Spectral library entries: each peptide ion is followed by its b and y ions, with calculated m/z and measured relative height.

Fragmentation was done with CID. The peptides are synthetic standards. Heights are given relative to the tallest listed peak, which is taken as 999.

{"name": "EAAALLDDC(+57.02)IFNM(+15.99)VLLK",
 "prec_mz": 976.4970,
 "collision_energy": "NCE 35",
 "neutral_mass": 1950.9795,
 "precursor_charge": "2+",
 "peak_list": [
  {"MZ": 1383.665, "intensity": 999, "assignment": "y11"},
  {"MZ": 880.496, "intensity": 643, "assignment": "y7"},
  {"MZ": 1496.749, "intensity": 633, "assignment": "y12"},
  {"MZ": 733.428, "intensity": 443, "assignment": "y6"},
  {"MZ": 1268.638, "intensity": 388, "assignment": "y10"},
  {"MZ": 1153.611, "intensity": 280, "assignment": "y9"},
  {"MZ": 1692.797, "intensity": 236, "assignment": "b15"},
  {"MZ": 1579.713, "intensity": 207, "assignment": "b14"},
  {"MZ": 1805.881, "intensity": 200, "assignment": "b16"},
  {"MZ": 1219.566, "intensity": 161, "assignment": "b11"},
  {"MZ": 840.939, "intensity": 159, "assignment": "y14++"},
  {"MZ": 1072.498, "intensity": 153, "assignment": "b10"},
  {"MZ": 569.329, "intensity": 140, "assignment": "b6"},
  {"MZ": 993.580, "intensity": 139, "assignment": "y8"},
  {"MZ": 373.281, "intensity": 131, "assignment": "y3"},
  {"MZ": 805.420, "intensity": 127, "assignment": "y13++"},
  {"MZ": 456.245, "intensity": 123, "assignment": "b5"},
  {"MZ": 619.385, "intensity": 120, "assignment": "y5"},
  {"MZ": 1609.833, "intensity": 118, "assignment": "y13"},
  {"MZ": 472.349, "intensity": 112, "assignment": "y4"},
  {"MZ": 959.414, "intensity": 108, "assignment": "b9"},
  {"MZ": 1480.645, "intensity": 99, "assignment": "b13"},
  {"MZ": 876.457, "intensity": 92, "assignment": "y15++"},
  {"MZ": 799.383, "intensity": 91, "assignment": "b8"},
  {"MZ": 684.356, "intensity": 80, "assignment": "b7"},
  {"MZ": 1333.609, "intensity": 69, "assignment": "b12"},
  {"MZ": 748.878, "intensity": 50, "assignment": "y12++"},
  {"MZ": 343.161, "intensity": 36, "assignment": "b4"},
  {"MZ": 1680.870, "intensity": 18, "assignment": "y14"},
  {"MZ": 692.336, "intensity": 11, "assignment": "y11++"},
  {"MZ": 634.823, "intensity": 3, "assignment": "y10++"},
  {"MZ": 577.309, "intensity": 2, "assignment": "y9++"},
  {"MZ": 1751.907, "intensity": 2, "assignment": "y15"},
  {"MZ": 497.294, "intensity": 1, "assignment": "y8++"}
]}

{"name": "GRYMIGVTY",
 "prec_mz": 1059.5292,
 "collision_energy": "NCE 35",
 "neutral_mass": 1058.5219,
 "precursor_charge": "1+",
 "peak_list": [
  {"MZ": 878.455, "intensity": 999, "assignment": "b8"},
  {"MZ": 777.408, "intensity": 616, "assignment": "b7"},
  {"MZ": 678.339, "intensity": 373, "assignment": "b6"},
  {"MZ": 508.234, "intensity": 262, "assignment": "b4"},
  {"MZ": 621.318, "intensity": 261, "assignment": "b5"},
  {"MZ": 377.193, "intensity": 106, "assignment": "b3"},
  {"MZ": 1002.508, "intensity": 90, "assignment": "y8"},
  {"MZ": 552.303, "intensity": 88, "assignment": "y5"},
  {"MZ": 683.343, "intensity": 51, "assignment": "y6"},
  {"MZ": 846.407, "intensity": 43, "assignment": "y7"},
  {"MZ": 439.219, "intensity": 15, "assignment": "y4"},
  {"MZ": 382.197, "intensity": 9, "assignment": "y3"}
]}

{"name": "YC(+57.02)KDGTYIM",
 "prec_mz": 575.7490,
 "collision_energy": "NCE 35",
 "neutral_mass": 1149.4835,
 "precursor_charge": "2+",
 "peak_list": [
  {"MZ": 501.223, "intensity": 999, "assignment": "b8++"},
  {"MZ": 827.397, "intensity": 817, "assignment": "y7"},
  {"MZ": 888.356, "intensity": 621, "assignment": "b7"},
  {"MZ": 1001.440, "intensity": 478, "assignment": "b8"},
  {"MZ": 324.101, "intensity": 309, "assignment": "b2"},
  {"MZ": 567.223, "intensity": 272, "assignment": "b4"},
  {"MZ": 263.142, "intensity": 171, "assignment": "y2"},
  {"MZ": 444.681, "intensity": 164, "assignment": "b7++"},
  {"MZ": 725.292, "intensity": 146, "assignment": "b6"},
  {"MZ": 452.196, "intensity": 116, "assignment": "b3"},
  {"MZ": 987.427, "intensity": 88, "assignment": "y8"},
  {"MZ": 426.206, "intensity": 52, "assignment": "y3"},
  {"MZ": 699.302, "intensity": 39, "assignment": "y6"},
  {"MZ": 494.217, "intensity": 30, "assignment": "y8++"},
  {"MZ": 624.245, "intensity": 25, "assignment": "b5"},
  {"MZ": 414.202, "intensity": 8, "assignment": "y7++"},
  {"MZ": 284.115, "intensity": 8, "assignment": "b4++"},
  {"MZ": 584.275, "intensity": 8, "assignment": "y5"},
  {"MZ": 363.150, "intensity": 5, "assignment": "b6++"},
  {"MZ": 312.626, "intensity": 5, "assignment": "b5++"}
]}

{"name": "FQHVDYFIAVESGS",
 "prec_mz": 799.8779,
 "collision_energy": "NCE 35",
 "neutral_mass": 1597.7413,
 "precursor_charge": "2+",
 "peak_list": [
  {"MZ": 1220.610, "intensity": 999, "assignment": "b10"},
  {"MZ": 1050.504, "intensity": 737, "assignment": "b8"},
  {"MZ": 1121.542, "intensity": 416, "assignment": "b9"},
  {"MZ": 718.846, "intensity": 356, "assignment": "b12++"},
  {"MZ": 675.330, "intensity": 301, "assignment": "b11++"},
  {"MZ": 747.357, "intensity": 298, "assignment": "b13++"},
  {"MZ": 549.251, "intensity": 283, "assignment": "y6"},
  {"MZ": 1349.652, "intensity": 248, "assignment": "b11"},
  {"MZ": 662.314, "intensity": 236, "assignment": "y12++"},
  {"MZ": 662.336, "intensity": 236, "assignment": "y7"},
  {"MZ": 379.146, "intensity": 212, "assignment": "y4"},
  {"MZ": 937.420, "intensity": 196, "assignment": "b7"},
  {"MZ": 610.809, "intensity": 154, "assignment": "b10++"},
  {"MZ": 478.214, "intensity": 149, "assignment": "y5"},
  {"MZ": 627.289, "intensity": 82, "assignment": "b5"},
  {"MZ": 561.274, "intensity": 57, "assignment": "b9++"},
  {"MZ": 972.467, "intensity": 47, "assignment": "y9"},
  {"MZ": 726.344, "intensity": 44, "assignment": "y13++"},
  {"MZ": 1323.622, "intensity": 43, "assignment": "y12"},
  {"MZ": 809.404, "intensity": 37, "assignment": "y8"},
  {"MZ": 413.193, "intensity": 30, "assignment": "b3"},
  {"MZ": 1087.494, "intensity": 30, "assignment": "y10"},
  {"MZ": 512.262, "intensity": 27, "assignment": "b4"},
  {"MZ": 250.103, "intensity": 23, "assignment": "y3"},
  {"MZ": 469.214, "intensity": 14, "assignment": "b7++"},
  {"MZ": 525.756, "intensity": 12, "assignment": "b8++"},
  {"MZ": 1186.563, "intensity": 11, "assignment": "y11"},
  {"MZ": 1436.684, "intensity": 10, "assignment": "b12"},
  {"MZ": 276.134, "intensity": 5, "assignment": "b2"},
  {"MZ": 1451.680, "intensity": 3, "assignment": "y13"}
]}

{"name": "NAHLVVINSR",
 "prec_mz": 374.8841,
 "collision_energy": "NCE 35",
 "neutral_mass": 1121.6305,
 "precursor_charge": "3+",
 "peak_list": [
  {"MZ": 489.278, "intensity": 999, "assignment": "y4"},
  {"MZ": 634.367, "intensity": 963, "assignment": "b6"},
  {"MZ": 245.143, "intensity": 689, "assignment": "y4++"},
  {"MZ": 535.299, "intensity": 657, "assignment": "b5"},
  {"MZ": 294.677, "intensity": 645, "assignment": "y5++"},
  {"MZ": 317.687, "intensity": 631, "assignment": "b6++"},
  {"MZ": 588.346, "intensity": 291, "assignment": "y5"},
  {"MZ": 175.119, "intensity": 289, "assignment": "y1"},
  {"MZ": 268.153, "intensity": 209, "assignment": "b5++"},
  {"MZ": 262.151, "intensity": 155, "assignment": "y2"},
  {"MZ": 469.283, "intensity": 130, "assignment": "y8++"},
  {"MZ": 431.251, "intensity": 124, "assignment": "b8++"},
  {"MZ": 504.801, "intensity": 63, "assignment": "y9++"},
  {"MZ": 188.601, "intensity": 59, "assignment": "y3++"},
  {"MZ": 436.230, "intensity": 42, "assignment": "b4"},
  {"MZ": 474.767, "intensity": 36, "assignment": "b9++"},
  {"MZ": 747.451, "intensity": 31, "assignment": "b7"},
  {"MZ": 344.211, "intensity": 25, "assignment": "y6++"},
  {"MZ": 186.087, "intensity": 22, "assignment": "b2"},
  {"MZ": 323.146, "intensity": 15, "assignment": "b3"},
  {"MZ": 376.194, "intensity": 14, "assignment": "y3"},
  {"MZ": 162.077, "intensity": 7, "assignment": "b3++"},
  {"MZ": 131.579, "intensity": 7, "assignment": "y2++"},
  {"MZ": 687.415, "intensity": 2, "assignment": "y6"},
  {"MZ": 800.499, "intensity": 1, "assignment": "y7"}
]}

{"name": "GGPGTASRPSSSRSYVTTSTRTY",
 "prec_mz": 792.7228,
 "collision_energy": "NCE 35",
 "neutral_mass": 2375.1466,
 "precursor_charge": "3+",
 "peak_list": [
  {"MZ": 846.913, "intensity": 999, "assignment": "y15++"},
  {"MZ": 829.405, "intensity": 447, "assignment": "y7"},
  {"MZ": 684.342, "intensity": 400, "assignment": "b8"},
  {"MZ": 599.800, "intensity": 359, "assignment": "b13++"},
  {"MZ": 781.395, "intensity": 352, "assignment": "b9"},
  {"MZ": 1178.569, "intensity": 282, "assignment": "y10"},
  {"MZ": 728.357, "intensity": 263, "assignment": "y6"},
  {"MZ": 928.473, "intensity": 245, "assignment": "y8"},
  {"MZ": 774.382, "intensity": 240, "assignment": "b16++"},
  {"MZ": 711.355, "intensity": 235, "assignment": "y12++"},
  {"MZ": 969.469, "intensity": 225, "assignment": "b20++"},
  {"MZ": 754.871, "intensity": 212, "assignment": "y13++"},
  {"MZ": 955.459, "intensity": 176, "assignment": "b11"},
  {"MZ": 1091.537, "intensity": 172, "assignment": "y9"},
  {"MZ": 643.316, "intensity": 164, "assignment": "b14++"},
  {"MZ": 824.906, "intensity": 158, "assignment": "b17++"},
  {"MZ": 875.429, "intensity": 144, "assignment": "b18++"},
  {"MZ": 627.310, "intensity": 118, "assignment": "y5"},
  {"MZ": 724.847, "intensity": 110, "assignment": "b15++"},
  {"MZ": 918.945, "intensity": 109, "assignment": "b19++"},
  {"MZ": 667.839, "intensity": 108, "assignment": "y11++"},
  {"MZ": 540.278, "intensity": 77, "assignment": "y4"},
  {"MZ": 968.480, "intensity": 58, "assignment": "y17++"},
  {"MZ": 924.964, "intensity": 42, "assignment": "y16++"},
  {"MZ": 528.241, "intensity": 38, "assignment": "b7"},
  {"MZ": 1042.491, "intensity": 34, "assignment": "b12"},
  {"MZ": 283.129, "intensity": 32, "assignment": "y2"},
  {"MZ": 370.172, "intensity": 30, "assignment": "b5"},
  {"MZ": 439.230, "intensity": 24, "assignment": "y3"},
  {"MZ": 521.749, "intensity": 21, "assignment": "b12++"},
  {"MZ": 441.209, "intensity": 18, "assignment": "b6"},
  {"MZ": 269.124, "intensity": 17, "assignment": "b4"},
  {"MZ": 1054.522, "intensity": 16, "assignment": "y19++"},
  {"MZ": 464.740, "intensity": 15, "assignment": "y8++"},
  {"MZ": 868.427, "intensity": 15, "assignment": "b10"},
  {"MZ": 1083.033, "intensity": 13, "assignment": "y20++"},
  {"MZ": 798.387, "intensity": 11, "assignment": "y14++"},
  {"MZ": 546.272, "intensity": 11, "assignment": "y9++"},
  {"MZ": 1047.520, "intensity": 9, "assignment": "b21++"},
  {"MZ": 314.158, "intensity": 6, "assignment": "y5++"},
  {"MZ": 478.233, "intensity": 6, "assignment": "b11++"},
  {"MZ": 391.201, "intensity": 3, "assignment": "b9++"},
  {"MZ": 1334.670, "intensity": 2, "assignment": "y11"},
  {"MZ": 1692.819, "intensity": 2, "assignment": "y15"},
  {"MZ": 1508.734, "intensity": 2, "assignment": "y13"},
  {"MZ": 1198.592, "intensity": 2, "assignment": "b13"},
  {"MZ": 1421.702, "intensity": 1, "assignment": "y12"}
]}

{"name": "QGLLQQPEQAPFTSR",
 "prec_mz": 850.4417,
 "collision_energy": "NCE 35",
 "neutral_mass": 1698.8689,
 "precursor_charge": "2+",
 "peak_list": [
  {"MZ": 1032.511, "intensity": 999, "assignment": "y9"},
  {"MZ": 607.320, "intensity": 420, "assignment": "y5"},
  {"MZ": 1160.569, "intensity": 320, "assignment": "y10"},
  {"MZ": 678.357, "intensity": 183, "assignment": "y6"},
  {"MZ": 786.412, "intensity": 164, "assignment": "y14++"},
  {"MZ": 1093.564, "intensity": 132, "assignment": "b10"},
  {"MZ": 1288.628, "intensity": 129, "assignment": "y11"},
  {"MZ": 668.373, "intensity": 115, "assignment": "b6"},
  {"MZ": 806.416, "intensity": 97, "assignment": "y7"},
  {"MZ": 757.902, "intensity": 64, "assignment": "y13++"},
  {"MZ": 701.360, "intensity": 64, "assignment": "y12++"},
  {"MZ": 644.818, "intensity": 63, "assignment": "y11++"},
  {"MZ": 1022.527, "intensity": 62, "assignment": "b9"},
  {"MZ": 540.314, "intensity": 56, "assignment": "b5"},
  {"MZ": 765.425, "intensity": 52, "assignment": "b7"},
  {"MZ": 1401.712, "intensity": 52, "assignment": "y12"},
  {"MZ": 412.255, "intensity": 40, "assignment": "b4"},
  {"MZ": 363.199, "intensity": 31, "assignment": "y3"},
  {"MZ": 1525.765, "intensity": 31, "assignment": "b14"},
  {"MZ": 1337.685, "intensity": 27, "assignment": "b12"},
  {"MZ": 510.267, "intensity": 25, "assignment": "y4"},
  {"MZ": 894.468, "intensity": 22, "assignment": "b8"},
  {"MZ": 299.171, "intensity": 20, "assignment": "b3"},
  {"MZ": 1190.616, "intensity": 16, "assignment": "b11"},
  {"MZ": 1571.818, "intensity": 13, "assignment": "y14"},
  {"MZ": 935.458, "intensity": 11, "assignment": "y8"},
  {"MZ": 468.233, "intensity": 10, "assignment": "y8++"},
  {"MZ": 262.151, "intensity": 9, "assignment": "y2"},
  {"MZ": 1438.733, "intensity": 8, "assignment": "b13"}
]}

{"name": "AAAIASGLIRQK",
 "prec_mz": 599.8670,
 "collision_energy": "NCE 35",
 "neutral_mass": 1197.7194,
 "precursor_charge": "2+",
 "peak_list": [
  {"MZ": 872.531, "intensity": 999, "assignment": "y8"},
  {"MZ": 801.494, "intensity": 851, "assignment": "y7"},
  {"MZ": 714.462, "intensity": 505, "assignment": "y6"},
  {"MZ": 528.830, "intensity": 459, "assignment": "y10++"},
  {"MZ": 493.311, "intensity": 300, "assignment": "y9++"},
  {"MZ": 431.272, "intensity": 293, "assignment": "y3"},
  {"MZ": 544.357, "intensity": 261, "assignment": "y4"},
  {"MZ": 214.119, "intensity": 250, "assignment": "b3"},
  {"MZ": 924.562, "intensity": 188, "assignment": "b10"},
  {"MZ": 327.203, "intensity": 168, "assignment": "b4"},
  {"MZ": 655.377, "intensity": 127, "assignment": "b8"},
  {"MZ": 436.769, "intensity": 113, "assignment": "y8++"},
  {"MZ": 657.441, "intensity": 113, "assignment": "y5"},
  {"MZ": 1052.621, "intensity": 104, "assignment": "b11"},
  {"MZ": 564.348, "intensity": 99, "assignment": "y11++"},
  {"MZ": 985.615, "intensity": 92, "assignment": "y9"},
  {"MZ": 398.240, "intensity": 83, "assignment": "b5"},
  {"MZ": 542.293, "intensity": 47, "assignment": "b7"},
  {"MZ": 485.272, "intensity": 42, "assignment": "b6"},
  {"MZ": 768.461, "intensity": 40, "assignment": "b9"},
  {"MZ": 275.171, "intensity": 36, "assignment": "y2"},
  {"MZ": 1056.652, "intensity": 34, "assignment": "y10"},
  {"MZ": 401.251, "intensity": 33, "assignment": "y7++"},
  {"MZ": 526.814, "intensity": 20, "assignment": "b11++"},
  {"MZ": 357.735, "intensity": 15, "assignment": "y6++"},
  {"MZ": 462.785, "intensity": 5, "assignment": "b10++"},
  {"MZ": 1127.690, "intensity": 1, "assignment": "y11"}
]}

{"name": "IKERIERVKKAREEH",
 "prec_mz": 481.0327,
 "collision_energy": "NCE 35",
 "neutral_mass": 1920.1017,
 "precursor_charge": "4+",
 "peak_list": [
  {"MZ": 589.351, "intensity": 999, "assignment": "b14+++"},
  {"MZ": 603.346, "intensity": 739, "assignment": "y14+++"},
  {"MZ": 546.337, "intensity": 675, "assignment": "b13+++"},
  {"MZ": 560.648, "intensity": 437, "assignment": "y13+++"},
  {"MZ": 517.634, "intensity": 392, "assignment": "y12+++"},
  {"MZ": 465.600, "intensity": 228, "assignment": "y11+++"},
  {"MZ": 384.891, "intensity": 195, "assignment": "y9+++"},
  {"MZ": 384.912, "intensity": 195, "assignment": "b9+++"},
  {"MZ": 385.201, "intensity": 195, "assignment": "y6++"},
  {"MZ": 385.232, "intensity": 195, "assignment": "b6++"},
  {"MZ": 503.323, "intensity": 113, "assignment": "b12+++"},
  {"MZ": 463.283, "intensity": 95, "assignment": "b7++"},
  {"MZ": 769.395, "intensity": 82, "assignment": "y6"},
  {"MZ": 769.457, "intensity": 82, "assignment": "b6"},
  {"MZ": 640.912, "intensity": 81, "assignment": "b10++"},
  {"MZ": 641.300, "intensity": 81, "assignment": "y5"},
  {"MZ": 641.355, "intensity": 81, "assignment": "y10++"},
  {"MZ": 156.077, "intensity": 77, "assignment": "y1"},
  {"MZ": 371.229, "intensity": 69, "assignment": "b3"},
  {"MZ": 576.833, "intensity": 51, "assignment": "y9++"},
  {"MZ": 576.864, "intensity": 51, "assignment": "b9++"},
  {"MZ": 427.610, "intensity": 43, "assignment": "b10+++"},
  {"MZ": 427.906, "intensity": 43, "assignment": "y10+++"},
  {"MZ": 498.783, "intensity": 40, "assignment": "y8++"},
  {"MZ": 285.119, "intensity": 35, "assignment": "y2"},
  {"MZ": 754.481, "intensity": 34, "assignment": "b12++"},
  {"MZ": 242.186, "intensity": 33, "assignment": "b2"},
  {"MZ": 414.162, "intensity": 29, "assignment": "y3"},
  {"MZ": 697.897, "intensity": 28, "assignment": "y11++"},
  {"MZ": 570.263, "intensity": 25, "assignment": "y4"},
  {"MZ": 449.249, "intensity": 22, "assignment": "y7++"},
  {"MZ": 512.817, "intensity": 22, "assignment": "b8++"},
  {"MZ": 819.002, "intensity": 15, "assignment": "b13++"},
  {"MZ": 321.154, "intensity": 11, "assignment": "y5++"},
  {"MZ": 676.430, "intensity": 9, "assignment": "b11++"},
  {"MZ": 640.414, "intensity": 7, "assignment": "b5"},
  {"MZ": 897.490, "intensity": 3, "assignment": "y7"},
  {"MZ": 264.169, "intensity": 2, "assignment": "b4++"},
  {"MZ": 257.137, "intensity": 2, "assignment": "y6+++"},
  {"MZ": 257.157, "intensity": 2, "assignment": "b6+++"},
  {"MZ": 996.559, "intensity": 2, "assignment": "y8"},
  {"MZ": 775.947, "intensity": 1, "assignment": "y12++"},
  {"MZ": 883.523, "intensity": 1, "assignment": "b14++"},
  {"MZ": 186.118, "intensity": 1, "assignment": "b3++"}
]}

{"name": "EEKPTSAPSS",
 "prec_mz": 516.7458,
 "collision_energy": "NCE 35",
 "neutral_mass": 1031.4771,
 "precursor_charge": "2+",
 "peak_list": [
  {"MZ": 290.135, "intensity": 999, "assignment": "y3"},
  {"MZ": 743.357, "intensity": 352, "assignment": "b7"},
  {"MZ": 361.172, "intensity": 302, "assignment": "y4"},
  {"MZ": 646.304, "intensity": 165, "assignment": "y7"},
  {"MZ": 464.225, "intensity": 127, "assignment": "b9++"},
  {"MZ": 448.204, "intensity": 95, "assignment": "y5"},
  {"MZ": 774.399, "intensity": 81, "assignment": "y8"},
  {"MZ": 672.320, "intensity": 58, "assignment": "b6"},
  {"MZ": 420.709, "intensity": 36, "assignment": "b8++"},
  {"MZ": 193.082, "intensity": 26, "assignment": "y2"},
  {"MZ": 259.092, "intensity": 26, "assignment": "b2"},
  {"MZ": 387.703, "intensity": 23, "assignment": "y8++"},
  {"MZ": 549.251, "intensity": 20, "assignment": "y6"},
  {"MZ": 585.288, "intensity": 19, "assignment": "b5"},
  {"MZ": 387.187, "intensity": 17, "assignment": "b3"},
  {"MZ": 484.240, "intensity": 15, "assignment": "b4"},
  {"MZ": 927.442, "intensity": 10, "assignment": "b9"},
  {"MZ": 372.182, "intensity": 4, "assignment": "b7++"},
  {"MZ": 903.442, "intensity": 4, "assignment": "y9"},
  {"MZ": 840.410, "intensity": 4, "assignment": "b8"},
  {"MZ": 293.148, "intensity": 1, "assignment": "b5++"}
]}

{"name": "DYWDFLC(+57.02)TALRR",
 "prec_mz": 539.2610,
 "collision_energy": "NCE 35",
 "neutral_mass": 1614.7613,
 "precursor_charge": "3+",
 "peak_list": [
  {"MZ": 576.303, "intensity": 999, "assignment": "y9++"},
  {"MZ": 279.098, "intensity": 494, "assignment": "b2"},
  {"MZ": 518.790, "intensity": 325, "assignment": "y8++"},
  {"MZ": 445.255, "intensity": 202, "assignment": "y7++"},
  {"MZ": 465.177, "intensity": 128, "assignment": "b3"},
  {"MZ": 388.713, "intensity": 92, "assignment": "y6++"},
  {"MZ": 580.204, "intensity": 39, "assignment": "b4"},
  {"MZ": 727.272, "intensity": 23, "assignment": "b5"},
  {"MZ": 840.356, "intensity": 14, "assignment": "b6"},
  {"MZ": 750.874, "intensity": 13, "assignment": "y11++"},
  {"MZ": 308.698, "intensity": 9, "assignment": "y5++"},
  {"MZ": 515.341, "intensity": 9, "assignment": "y4"},
  {"MZ": 258.174, "intensity": 6, "assignment": "y4++"},
  {"MZ": 444.304, "intensity": 6, "assignment": "y3"},
  {"MZ": 175.119, "intensity": 5, "assignment": "y1"},
  {"MZ": 721.332, "intensity": 3, "assignment": "b11++"},
  {"MZ": 222.656, "intensity": 3, "assignment": "y3++"},
  {"MZ": 331.220, "intensity": 2, "assignment": "y2"},
  {"MZ": 1000.387, "intensity": 1, "assignment": "b7"},
  {"MZ": 166.114, "intensity": 1, "assignment": "y2++"},
  {"MZ": 1101.435, "intensity": 1, "assignment": "b8"},
  {"MZ": 889.504, "intensity": 1, "assignment": "y7"},
  {"MZ": 1172.472, "intensity": 1, "assignment": "b9"},
  {"MZ": 616.389, "intensity": 1, "assignment": "y5"}
]}

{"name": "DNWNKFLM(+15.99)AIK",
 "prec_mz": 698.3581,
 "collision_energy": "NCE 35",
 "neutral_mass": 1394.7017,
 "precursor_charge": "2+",
 "peak_list": [
  {"MZ": 640.845, "intensity": 999, "assignment": "y10++"},
  {"MZ": 738.422, "intensity": 485, "assignment": "y6"},
  {"MZ": 980.560, "intensity": 290, "assignment": "y8"},
  {"MZ": 658.294, "intensity": 269, "assignment": "b5"},
  {"MZ": 583.823, "intensity": 233, "assignment": "y9++"},
  {"MZ": 866.517, "intensity": 230, "assignment": "y7"},
  {"MZ": 591.353, "intensity": 179, "assignment": "y5"},
  {"MZ": 1249.603, "intensity": 170, "assignment": "b10"},
  {"MZ": 1136.519, "intensity": 168, "assignment": "b9"},
  {"MZ": 478.269, "intensity": 111, "assignment": "y4"},
  {"MZ": 568.763, "intensity": 105, "assignment": "b9++"},
  {"MZ": 918.447, "intensity": 92, "assignment": "b7"},
  {"MZ": 805.363, "intensity": 82, "assignment": "b6"},
  {"MZ": 331.234, "intensity": 78, "assignment": "y3"},
  {"MZ": 1065.482, "intensity": 70, "assignment": "b8"},
  {"MZ": 533.245, "intensity": 66, "assignment": "b8++"},
  {"MZ": 416.156, "intensity": 65, "assignment": "b3"},
  {"MZ": 530.199, "intensity": 58, "assignment": "b4"},
  {"MZ": 260.197, "intensity": 45, "assignment": "y2"},
  {"MZ": 490.784, "intensity": 40, "assignment": "y8++"},
  {"MZ": 1166.639, "intensity": 39, "assignment": "y9"},
  {"MZ": 230.077, "intensity": 38, "assignment": "b2"},
  {"MZ": 625.305, "intensity": 27, "assignment": "b10++"},
  {"MZ": 459.727, "intensity": 6, "assignment": "b7++"},
  {"MZ": 433.762, "intensity": 6, "assignment": "y7++"},
  {"MZ": 369.715, "intensity": 5, "assignment": "y6++"},
  {"MZ": 296.180, "intensity": 2, "assignment": "y5++"},
  {"MZ": 403.185, "intensity": 1, "assignment": "b6++"},
  {"MZ": 329.651, "intensity": 1, "assignment": "b5++"}
]}

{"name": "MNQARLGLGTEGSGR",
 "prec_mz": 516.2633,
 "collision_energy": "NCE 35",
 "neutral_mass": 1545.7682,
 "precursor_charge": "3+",
 "peak_list": [
  {"MZ": 651.350, "intensity": 999, "assignment": "y13++"},
  {"MZ": 376.194, "intensity": 900, "assignment": "y4"},
  {"MZ": 505.237, "intensity": 833, "assignment": "y5"},
  {"MZ": 442.742, "intensity": 672, "assignment": "b8++"},
  {"MZ": 663.306, "intensity": 637, "assignment": "y7"},
  {"MZ": 587.320, "intensity": 621, "assignment": "y12++"},
  {"MZ": 586.298, "intensity": 545, "assignment": "b11++"},
  {"MZ": 606.284, "intensity": 341, "assignment": "y6"},
  {"MZ": 471.253, "intensity": 272, "assignment": "b9++"},
  {"MZ": 246.091, "intensity": 246, "assignment": "b2"},
  {"MZ": 884.477, "intensity": 234, "assignment": "b8"},
  {"MZ": 386.200, "intensity": 178, "assignment": "b7++"},
  {"MZ": 714.372, "intensity": 144, "assignment": "b6"},
  {"MZ": 601.287, "intensity": 131, "assignment": "b5"},
  {"MZ": 771.393, "intensity": 131, "assignment": "b7"},
  {"MZ": 374.149, "intensity": 127, "assignment": "b3"},
  {"MZ": 303.646, "intensity": 126, "assignment": "y6++"},
  {"MZ": 445.186, "intensity": 113, "assignment": "b4"},
  {"MZ": 551.802, "intensity": 113, "assignment": "y11++"},
  {"MZ": 658.325, "intensity": 111, "assignment": "b13++"},
  {"MZ": 388.698, "intensity": 93, "assignment": "y8++"},
  {"MZ": 319.172, "intensity": 83, "assignment": "y3"},
  {"MZ": 614.809, "intensity": 80, "assignment": "b12++"},
  {"MZ": 175.119, "intensity": 80, "assignment": "y1"},
  {"MZ": 417.209, "intensity": 62, "assignment": "y9++"},
  {"MZ": 776.390, "intensity": 58, "assignment": "y8"},
  {"MZ": 301.147, "intensity": 57, "assignment": "b5++"},
  {"MZ": 941.499, "intensity": 55, "assignment": "b9"},
  {"MZ": 232.140, "intensity": 50, "assignment": "y2"},
  {"MZ": 332.156, "intensity": 41, "assignment": "y7++"},
  {"MZ": 357.689, "intensity": 35, "assignment": "b6++"},
  {"MZ": 833.411, "intensity": 32, "assignment": "y9"},
  {"MZ": 686.836, "intensity": 30, "assignment": "b14++"},
  {"MZ": 521.777, "intensity": 16, "assignment": "b10++"},
  {"MZ": 1042.546, "intensity": 13, "assignment": "b10"},
  {"MZ": 253.122, "intensity": 10, "assignment": "y5++"},
  {"MZ": 946.495, "intensity": 5, "assignment": "y10"}
]}

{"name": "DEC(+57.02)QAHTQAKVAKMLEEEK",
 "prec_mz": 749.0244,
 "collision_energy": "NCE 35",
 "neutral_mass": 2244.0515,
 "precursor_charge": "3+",
 "peak_list": [
  {"MZ": 985.459, "intensity": 999, "assignment": "b17++"},
  {"MZ": 856.954, "intensity": 837, "assignment": "y15++"},
  {"MZ": 821.435, "intensity": 676, "assignment": "y14++"},
  {"MZ": 1041.405, "intensity": 634, "assignment": "b9"},
  {"MZ": 634.788, "intensity": 521, "assignment": "b11++"},
  {"MZ": 977.497, "intensity": 514, "assignment": "y8"},
  {"MZ": 1049.980, "intensity": 393, "assignment": "b18++"},
  {"MZ": 920.938, "intensity": 392, "assignment": "b16++"},
  {"MZ": 920.983, "intensity": 392, "assignment": "y16++"},
  {"MZ": 778.365, "intensity": 356, "assignment": "y6"},
  {"MZ": 1000.998, "intensity": 321, "assignment": "y17++"},
  {"MZ": 734.354, "intensity": 290, "assignment": "b13++"},
  {"MZ": 906.460, "intensity": 273, "assignment": "y7"},
  {"MZ": 647.325, "intensity": 240, "assignment": "y5"},
  {"MZ": 1076.566, "intensity": 240, "assignment": "y9"},
  {"MZ": 702.382, "intensity": 202, "assignment": "y12++"},
  {"MZ": 405.107, "intensity": 197, "assignment": "b3"},
  {"MZ": 405.198, "intensity": 197, "assignment": "y3"},
  {"MZ": 638.352, "intensity": 190, "assignment": "y11++"},
  {"MZ": 842.310, "intensity": 174, "assignment": "b7"},
  {"MZ": 604.203, "intensity": 161, "assignment": "b5"},
  {"MZ": 533.166, "intensity": 152, "assignment": "b4"},
  {"MZ": 276.155, "intensity": 146, "assignment": "y2"},
  {"MZ": 489.252, "intensity": 139, "assignment": "y8++"},
  {"MZ": 670.307, "intensity": 138, "assignment": "b12++"},
  {"MZ": 970.368, "intensity": 136, "assignment": "b8"},
  {"MZ": 741.262, "intensity": 132, "assignment": "b6"},
  {"MZ": 324.166, "intensity": 107, "assignment": "y5++"},
  {"MZ": 534.241, "intensity": 100, "assignment": "y4"},
  {"MZ": 585.254, "intensity": 100, "assignment": "b10++"},
  {"MZ": 538.786, "intensity": 96, "assignment": "y9++"},
  {"MZ": 1204.661, "intensity": 80, "assignment": "y10"},
  {"MZ": 245.077, "intensity": 73, "assignment": "b2"},
  {"MZ": 1169.500, "intensity": 57, "assignment": "b10"},
  {"MZ": 1268.569, "intensity": 46, "assignment": "b11"},
  {"MZ": 752.906, "intensity": 43, "assignment": "y13++"},
  {"MZ": 1275.698, "intensity": 39, "assignment": "y11"},
  {"MZ": 521.206, "intensity": 39, "assignment": "b9++"},
  {"MZ": 371.135, "intensity": 39, "assignment": "b6++"},
  {"MZ": 1339.606, "intensity": 31, "assignment": "b12"},
  {"MZ": 1467.701, "intensity": 12, "assignment": "b13"},
  {"MZ": 1065.520, "intensity": 6, "assignment": "y18++"}
]}